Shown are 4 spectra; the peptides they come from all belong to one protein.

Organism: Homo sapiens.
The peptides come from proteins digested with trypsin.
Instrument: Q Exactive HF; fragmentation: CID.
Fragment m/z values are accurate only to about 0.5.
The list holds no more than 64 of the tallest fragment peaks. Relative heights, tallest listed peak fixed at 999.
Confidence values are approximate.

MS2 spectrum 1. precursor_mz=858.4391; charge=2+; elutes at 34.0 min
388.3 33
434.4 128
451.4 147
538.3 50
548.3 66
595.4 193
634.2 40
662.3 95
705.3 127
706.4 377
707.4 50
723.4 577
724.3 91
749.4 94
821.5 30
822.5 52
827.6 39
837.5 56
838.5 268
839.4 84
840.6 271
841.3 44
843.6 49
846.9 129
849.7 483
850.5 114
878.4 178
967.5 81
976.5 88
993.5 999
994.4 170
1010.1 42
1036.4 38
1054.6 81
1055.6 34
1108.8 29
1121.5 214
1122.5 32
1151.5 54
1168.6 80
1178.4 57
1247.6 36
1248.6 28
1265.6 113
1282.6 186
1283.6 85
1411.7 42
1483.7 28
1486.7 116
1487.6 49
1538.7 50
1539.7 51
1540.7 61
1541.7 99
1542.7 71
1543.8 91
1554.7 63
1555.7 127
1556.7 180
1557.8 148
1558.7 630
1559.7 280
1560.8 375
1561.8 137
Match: (tmtpro)-ENNSEDQGSK(tmtpro), 0.99
Fragment matches: 434.4 b1 or y1-NH3 | 451.4 y1 | 538.3 y2 | 548.3 b2 | 595.4 y3 | 662.3 b3 | 705.3 y4-H2O | 706.4 y4-NH3 | 707.4 y4-NH3 M+1 | 723.4 y4 | 724.3 y4 M+1 | 749.4 b4 | 821.5 y5-NH3 | 838.5 y5 | 839.4 y5 M+1 | 849.7 p-H2O 2+ | 878.4 b5 | 967.5 y6 | 993.5 b6 | 994.4 b6 M+1 | 1054.6 y7 | 1055.6 y7 M+1 | 1121.5 b7 | 1122.5 b7 M+1 | 1151.5 y8-NH3 | 1168.6 y8 | 1178.4 b8 | 1247.6 b9-H2O | 1265.6 b9 | 1282.6 y9 | 1283.6 y9 M+1

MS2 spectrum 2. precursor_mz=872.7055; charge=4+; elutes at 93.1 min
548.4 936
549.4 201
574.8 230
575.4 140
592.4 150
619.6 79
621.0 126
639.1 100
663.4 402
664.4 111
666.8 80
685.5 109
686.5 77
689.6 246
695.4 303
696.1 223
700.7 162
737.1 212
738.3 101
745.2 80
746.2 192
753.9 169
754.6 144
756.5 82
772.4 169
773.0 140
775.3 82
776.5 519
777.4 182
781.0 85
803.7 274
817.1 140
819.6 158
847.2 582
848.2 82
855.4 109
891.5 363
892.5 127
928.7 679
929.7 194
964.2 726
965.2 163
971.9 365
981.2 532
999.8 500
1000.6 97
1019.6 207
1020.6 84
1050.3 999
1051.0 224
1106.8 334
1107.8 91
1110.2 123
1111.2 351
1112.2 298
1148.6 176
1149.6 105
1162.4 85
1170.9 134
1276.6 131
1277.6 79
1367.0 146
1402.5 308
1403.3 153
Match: (tmtpro)-SEAALDQEQITAAYSVEHNQLEAHPK(tmtpro), 0.99
Fragment matches: 548.4 y2 | 549.4 y2 M+1 | 592.4 b3 | 619.6 y13 3+ | 621.0 y8 2+ | 663.4 b4 | 664.4 b4 M+1 | 685.5 y3 | 689.6 y9 2+ | 700.7 y16 3+ | 745.2 y10-H2O 2+ | 753.9 y10 2+ | 756.5 y4 | 776.5 b5 | 777.4 b5 M+1 | 803.7 y11 2+ | 817.1 b13 2+ | 847.2 y12 2+ | 891.5 b6 | 892.5 b6 M+1 | 928.7 y13 2+ | 964.2 y14 2+ | 981.2 b24 3+ | 999.8 y15 2+ | 1019.6 b7 | 1020.6 b7 M+1 | 1050.3 y16 2+ | 1106.8 y17 2+ | 1148.6 b8 | 1149.6 b8 M+1 | 1170.9 y18 2+ | 1276.6 b9 | 1277.6 b9 M+1 | 1367.0 b22 2+ | 1402.5 b23 2+

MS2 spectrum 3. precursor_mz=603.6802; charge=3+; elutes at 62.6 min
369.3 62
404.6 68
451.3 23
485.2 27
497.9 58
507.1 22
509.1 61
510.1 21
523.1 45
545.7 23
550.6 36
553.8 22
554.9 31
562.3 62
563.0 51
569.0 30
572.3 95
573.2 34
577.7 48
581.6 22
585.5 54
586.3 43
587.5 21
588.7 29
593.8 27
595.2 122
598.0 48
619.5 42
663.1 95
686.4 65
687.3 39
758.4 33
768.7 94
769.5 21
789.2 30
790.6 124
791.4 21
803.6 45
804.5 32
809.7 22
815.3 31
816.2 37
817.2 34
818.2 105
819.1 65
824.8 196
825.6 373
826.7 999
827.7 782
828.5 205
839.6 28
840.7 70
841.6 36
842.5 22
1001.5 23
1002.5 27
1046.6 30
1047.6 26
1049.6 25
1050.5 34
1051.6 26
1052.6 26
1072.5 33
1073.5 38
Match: (tmtpro)-K(tmtpro)AWENSPNVR, 0.99
Fragment matches: 485.2 y4 | 572.3 y5 | 573.2 y5 M+1 | 663.1 b6 2+ | 686.4 y6 | 768.7 b8 2+ | 790.6 b2-H2O | 815.3 y7 | 818.2 b9 2+ | 1001.5 y8 | 1072.5 y9

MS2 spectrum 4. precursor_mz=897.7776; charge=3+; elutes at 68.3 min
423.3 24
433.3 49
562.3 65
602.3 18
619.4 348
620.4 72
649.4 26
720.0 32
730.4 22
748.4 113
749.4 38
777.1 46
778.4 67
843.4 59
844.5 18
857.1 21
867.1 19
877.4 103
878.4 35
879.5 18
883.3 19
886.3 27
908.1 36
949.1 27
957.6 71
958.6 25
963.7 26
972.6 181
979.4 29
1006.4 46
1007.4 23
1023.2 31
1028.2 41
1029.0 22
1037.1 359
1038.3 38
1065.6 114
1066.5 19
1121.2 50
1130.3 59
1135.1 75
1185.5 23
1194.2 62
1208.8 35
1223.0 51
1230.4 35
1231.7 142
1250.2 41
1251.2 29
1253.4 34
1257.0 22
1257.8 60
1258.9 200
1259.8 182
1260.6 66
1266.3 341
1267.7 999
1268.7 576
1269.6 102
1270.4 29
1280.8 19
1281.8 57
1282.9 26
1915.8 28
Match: (tmtpro)-QESENSC(cam)NK(tmtpro)EEEPVFTR, 0.99
Fragment matches: 423.3 y3 | 433.3 b1 | 562.3 b2 | 619.4 y5 | 620.4 y5 M+1 | 649.4 b3 | 720.0 y9 2+ | 730.4 y6-H2O | 748.4 y6 | 749.4 y6 M+1 | 777.1 y10 2+ | 778.4 b4 | 843.4 b9 2+ | 857.1 y11 2+ | 877.4 y7 | 878.4 y7 M+1 | 908.1 b10 2+ | 957.6 y13 2+ | 972.6 b11 2+ | 979.4 b6 | 1006.4 y8 | 1007.4 y8 M+1 | 1037.1 b12 2+ | 1065.6 y15 2+ | 1130.3 y16 2+ | 1135.1 b14 2+ | 1208.8 b15 2+ | 1250.2 b16-H2O 2+ | 1253.4 b8 | 1258.9 b16 2+

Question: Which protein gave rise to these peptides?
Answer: Protein PRRC2C (PRRC2C, Q9Y520).